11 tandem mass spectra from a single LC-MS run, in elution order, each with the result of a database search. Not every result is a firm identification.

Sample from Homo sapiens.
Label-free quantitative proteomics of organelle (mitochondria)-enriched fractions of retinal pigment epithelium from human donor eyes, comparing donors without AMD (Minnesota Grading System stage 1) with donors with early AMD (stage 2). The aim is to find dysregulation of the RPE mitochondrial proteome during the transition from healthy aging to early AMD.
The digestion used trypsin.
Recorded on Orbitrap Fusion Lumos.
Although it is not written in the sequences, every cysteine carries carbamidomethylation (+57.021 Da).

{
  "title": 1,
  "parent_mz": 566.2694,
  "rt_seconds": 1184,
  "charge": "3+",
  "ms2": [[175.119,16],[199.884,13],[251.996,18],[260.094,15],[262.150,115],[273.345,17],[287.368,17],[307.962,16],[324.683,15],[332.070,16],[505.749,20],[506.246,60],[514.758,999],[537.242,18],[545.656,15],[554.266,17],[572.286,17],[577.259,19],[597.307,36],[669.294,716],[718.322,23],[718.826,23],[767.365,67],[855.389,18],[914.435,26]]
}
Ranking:
1. AGPGDRDPPTRGEESR (high, 90%)
Monoisotopic mass: 1695.7925 Da
Mass error: -3.6 ppm
Intensity explained: 88%
Fragment ions:
  175.12 y1
  262.15 y2
  505.75 y9-H2O++
  506.25 y9-NH3++
  514.76 y9++
  537.24 b6-NH3
  554.27 b6
  577.26 y5
  669.29 b7
  718.32 b14++
  718.83 b14++ isotope
  914.44 y8-NH3

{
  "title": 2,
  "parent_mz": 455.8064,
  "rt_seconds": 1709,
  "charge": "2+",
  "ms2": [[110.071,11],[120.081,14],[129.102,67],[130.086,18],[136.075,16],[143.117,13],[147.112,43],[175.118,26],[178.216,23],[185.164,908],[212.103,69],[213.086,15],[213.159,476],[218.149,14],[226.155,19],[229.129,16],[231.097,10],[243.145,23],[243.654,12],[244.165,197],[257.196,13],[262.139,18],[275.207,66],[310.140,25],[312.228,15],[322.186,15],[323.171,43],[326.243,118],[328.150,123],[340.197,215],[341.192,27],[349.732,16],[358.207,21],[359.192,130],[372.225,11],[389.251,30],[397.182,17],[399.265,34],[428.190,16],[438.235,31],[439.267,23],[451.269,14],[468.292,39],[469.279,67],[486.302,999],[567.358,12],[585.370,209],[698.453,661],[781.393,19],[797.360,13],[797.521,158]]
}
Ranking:
1. IVLVPNKK (very high, 99%)
Monoisotopic mass: 909.6011 Da
Mass error: -3.2 ppm
Intensity explained: 83%
Fragment ions:
  129.10 y1-H2O
  130.09 y1-NH3
  147.11 y1
  185.16 a2
  212.10 PN internal
  213.16 b2
  243.15 NK internal
  243.65 y4++
  257.20 y2-H2O
  275.21 y2
  312.23 VLV internal
  326.24 b3
  340.20 PNK internal
  349.73 y6++
  372.23 y3-NH3
  389.25 y3
  399.27 y7++
  439.27 VPNK internal
  468.29 y4-H2O
  469.28 y4-NH3
  486.30 y4
  585.37 y5
  698.45 y6
  797.52 y7

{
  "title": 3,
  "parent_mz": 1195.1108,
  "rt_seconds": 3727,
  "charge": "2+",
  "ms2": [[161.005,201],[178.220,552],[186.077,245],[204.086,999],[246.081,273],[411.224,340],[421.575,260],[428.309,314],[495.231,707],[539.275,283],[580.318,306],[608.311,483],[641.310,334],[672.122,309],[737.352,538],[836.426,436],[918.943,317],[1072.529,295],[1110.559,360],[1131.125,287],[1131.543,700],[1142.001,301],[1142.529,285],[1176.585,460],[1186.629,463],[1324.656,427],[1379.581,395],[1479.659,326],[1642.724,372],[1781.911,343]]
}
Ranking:
1. TQQHLEVTKVDVETELQTYK (high, 90%)
Monoisotopic mass: 2388.2173 Da
Mass error: -4.3 ppm
Intensity explained: 35%
Fragment ions:
  411.22 y3
  495.23 b4
  539.28 y4
  580.32 a5
  608.31 b5
  737.35 b6
  836.43 b7
  1110.56 y9
  1324.66 y11
  1781.91 y15

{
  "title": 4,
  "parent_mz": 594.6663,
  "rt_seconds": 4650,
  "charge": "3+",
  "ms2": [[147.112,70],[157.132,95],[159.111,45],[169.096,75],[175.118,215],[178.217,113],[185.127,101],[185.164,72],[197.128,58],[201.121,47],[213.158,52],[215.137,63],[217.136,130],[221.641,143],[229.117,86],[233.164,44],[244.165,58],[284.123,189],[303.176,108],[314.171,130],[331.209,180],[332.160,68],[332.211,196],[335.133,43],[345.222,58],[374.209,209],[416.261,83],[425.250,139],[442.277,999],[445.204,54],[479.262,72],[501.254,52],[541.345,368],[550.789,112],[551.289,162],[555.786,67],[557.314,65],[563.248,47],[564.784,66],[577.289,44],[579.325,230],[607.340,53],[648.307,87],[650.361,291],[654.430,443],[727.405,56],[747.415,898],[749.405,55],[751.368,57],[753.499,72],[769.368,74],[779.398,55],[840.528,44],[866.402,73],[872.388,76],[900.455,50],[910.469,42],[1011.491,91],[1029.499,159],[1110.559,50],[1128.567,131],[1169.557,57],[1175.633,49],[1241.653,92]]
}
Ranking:
1. IDLHKGDYSVLVPGLR (very high, 99%)
Monoisotopic mass: 1780.9836 Da
Mass error: -3.6 ppm
Intensity explained: 47%
Fragment ions:
  175.12 y1
  185.16 VL-CO internal
  197.13 VP internal
  201.12 a2
  213.16 VL internal
  221.64 y4++
  229.12 b2
  345.22 y3
  425.25 y4-NH3
  442.28 y4
  479.26 b4
  541.35 y5
  555.79 b10-H2O++
  564.78 b10++
  579.33 y11-H2O++
  654.43 y6
  753.50 y7
  779.40 b7
  840.53 y8
  1011.49 b9-H2O
  1029.50 b9
  1110.56 b10-H2O
  1128.57 b10
  1175.63 y11
  1241.65 b11

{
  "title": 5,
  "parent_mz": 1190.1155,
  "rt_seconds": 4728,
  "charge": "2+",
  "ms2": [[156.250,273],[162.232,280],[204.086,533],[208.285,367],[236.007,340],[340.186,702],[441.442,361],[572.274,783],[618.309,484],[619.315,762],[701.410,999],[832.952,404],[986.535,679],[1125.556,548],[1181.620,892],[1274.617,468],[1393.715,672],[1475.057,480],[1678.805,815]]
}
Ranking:
1. FNQNVNLRPPAQPSDQLVWR (low, 60%)
2. other (low, 40%)
Fragment ions:
  701.41 y5
  986.54 b8
  1181.62 p-NH3++
  1393.72 y12
  1678.81 b15

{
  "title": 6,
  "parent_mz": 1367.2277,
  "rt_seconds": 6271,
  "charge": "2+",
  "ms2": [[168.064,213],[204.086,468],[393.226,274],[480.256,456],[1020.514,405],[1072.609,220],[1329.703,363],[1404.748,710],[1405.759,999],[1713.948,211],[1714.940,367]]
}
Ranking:
1. AALHSPVSEGAPVIPPSSGLPLPTPDAR (low, 60%)
2. other (low, 40%)
Fragment ions:
  393.23 b4
  480.26 b5
  1020.51 b11
  1329.70 b14
  1404.75 y14
  1405.76 y14 isotope
  1713.95 y17
  1714.94 y17 isotope

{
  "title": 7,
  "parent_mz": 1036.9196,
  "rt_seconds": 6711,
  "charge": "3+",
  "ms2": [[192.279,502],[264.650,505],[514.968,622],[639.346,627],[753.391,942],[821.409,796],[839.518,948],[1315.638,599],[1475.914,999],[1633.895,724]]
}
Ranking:
1. IEASRNELHNLLDKPQLQGIPVLVLGNK (low, 60%)
2. other (low, 40%)
Fragment ions:
  753.39 b13++
  1475.91 y14
  1633.90 b14

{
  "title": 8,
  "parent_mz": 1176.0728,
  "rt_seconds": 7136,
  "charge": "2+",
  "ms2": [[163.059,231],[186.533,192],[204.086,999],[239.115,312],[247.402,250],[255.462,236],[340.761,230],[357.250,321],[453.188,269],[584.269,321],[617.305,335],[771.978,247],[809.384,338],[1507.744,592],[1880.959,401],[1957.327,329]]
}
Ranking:
1. HTMTPIYPSSNTLVEMTLGMK (low, 60%)
2. other (low, 40%)
Fragment ions:
  239.12 b2
  453.19 b4-H2O
  809.38 y7
  1507.74 y14
  1880.96 y17

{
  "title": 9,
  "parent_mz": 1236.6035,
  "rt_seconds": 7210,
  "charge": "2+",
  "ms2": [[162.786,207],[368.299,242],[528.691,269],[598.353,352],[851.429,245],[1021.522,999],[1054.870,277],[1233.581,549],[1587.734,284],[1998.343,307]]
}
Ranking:
1. IVITEFGTCAFPDPCKNIFSR (low, 60%)
2. other (low, 40%)
Fragment ions:
  1021.52 b9
  1233.58 y10

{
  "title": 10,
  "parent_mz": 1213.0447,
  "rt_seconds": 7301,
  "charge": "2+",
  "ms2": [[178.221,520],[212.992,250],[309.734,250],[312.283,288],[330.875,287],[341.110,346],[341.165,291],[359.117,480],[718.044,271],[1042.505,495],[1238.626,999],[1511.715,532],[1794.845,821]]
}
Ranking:
1. [+42.0106]-MEGDGVPWGSEPVSGPGPGGGGMIR (low, 60%)
2. other (low, 40%)
Fragment ions:
  359.12 EGDG internal
  1042.51 y12
  1238.63 y14
  1511.72 y17
  1794.85 y19

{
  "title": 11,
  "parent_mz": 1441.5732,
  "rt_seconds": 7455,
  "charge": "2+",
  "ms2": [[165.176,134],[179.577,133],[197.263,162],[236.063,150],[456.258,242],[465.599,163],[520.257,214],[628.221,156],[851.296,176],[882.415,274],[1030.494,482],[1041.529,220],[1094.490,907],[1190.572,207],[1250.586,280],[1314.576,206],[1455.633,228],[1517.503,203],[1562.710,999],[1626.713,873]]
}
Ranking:
1. DGSDYEGWCWPGSAGYPDFTNPTM[+15.9949]R (low, 60%)
2. other (low, 40%)
Fragment ions:
  456.26 y4-CH4SO
  520.26 y4
  882.42 y7
  1030.49 y9-CH4SO
  1094.49 y9
  1250.59 y11-CH4SO
  1314.58 y11
  1455.63 y13-NH3
  1626.71 y15